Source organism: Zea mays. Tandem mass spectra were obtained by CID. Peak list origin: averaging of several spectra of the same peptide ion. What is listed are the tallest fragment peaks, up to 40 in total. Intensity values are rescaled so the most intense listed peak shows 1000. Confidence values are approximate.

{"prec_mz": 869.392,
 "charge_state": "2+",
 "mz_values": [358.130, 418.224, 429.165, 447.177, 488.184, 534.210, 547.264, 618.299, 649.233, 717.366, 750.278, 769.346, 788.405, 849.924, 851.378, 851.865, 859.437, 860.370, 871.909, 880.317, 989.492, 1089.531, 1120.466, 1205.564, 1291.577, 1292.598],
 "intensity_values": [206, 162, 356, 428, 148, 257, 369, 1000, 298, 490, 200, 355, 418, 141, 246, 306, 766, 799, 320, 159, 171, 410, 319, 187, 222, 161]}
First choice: SNSSASDTEAAVAEAEAK 0.99
Elemental formula: C68H112N20O33 | Matched intensity: 77% | Source protein: Lon protease homolog, mitochondrial (LON2, P93648) | Residues: 40-57 | Stretches of unproven order: S1-A5, A15-K18
Peak labels:
b4-18: 358.130
y4: 418.224
b5-18: 429.165
b5: 447.177
b6: 534.210
y5: 547.264
y6: 618.299
b7: 649.233
y7: 717.366
b8: 750.278
y8: 788.405
y9: 859.437
precursor-18^2+: 860.370
y11: 1089.531
b12: 1120.466
y13: 1291.577
y13 isotope: 1292.598